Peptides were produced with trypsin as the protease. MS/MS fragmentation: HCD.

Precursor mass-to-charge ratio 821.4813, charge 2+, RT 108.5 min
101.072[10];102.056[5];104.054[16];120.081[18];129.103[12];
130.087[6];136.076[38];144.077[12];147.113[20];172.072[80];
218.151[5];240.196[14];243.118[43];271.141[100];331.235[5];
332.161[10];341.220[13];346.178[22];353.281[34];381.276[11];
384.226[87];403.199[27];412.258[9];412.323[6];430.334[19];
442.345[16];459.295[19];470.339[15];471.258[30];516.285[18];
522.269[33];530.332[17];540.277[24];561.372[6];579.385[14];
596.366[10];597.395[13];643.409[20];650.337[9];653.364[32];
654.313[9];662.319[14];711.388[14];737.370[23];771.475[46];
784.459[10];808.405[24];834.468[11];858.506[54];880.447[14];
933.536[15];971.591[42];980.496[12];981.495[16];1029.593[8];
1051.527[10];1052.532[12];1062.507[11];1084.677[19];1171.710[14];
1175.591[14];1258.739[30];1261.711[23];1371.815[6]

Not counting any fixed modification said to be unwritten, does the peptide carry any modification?
Yes (carbamylation on the N-terminus).

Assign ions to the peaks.
mz,ion
101.072,imm. Q
129.103,y1-H2O
130.087,y1-NH3
144.077,a1
147.113,y1
172.072,b1
218.151,y2
271.141,b2
331.235,y3
384.226,b3
459.295,y5
471.258,b4
530.332,y6
540.277,b5-H2O
653.364,b6-H2O
771.475,y9
784.459,b7
858.506,y10
971.591,y11
1084.677,y12
1171.710,y13
1258.739,y14
1371.815,y15

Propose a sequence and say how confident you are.
[Carbamyl]-QVLSSLLSGALAGALAK (firm, 99%)

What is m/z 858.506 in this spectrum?
That peak, m/z 858.506, is y10: the last 10 residues (SGALAGALAK), charge 1+.

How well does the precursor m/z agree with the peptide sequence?
Referenced to the computed m/z of 821.4803, the error is +1.2 ppm.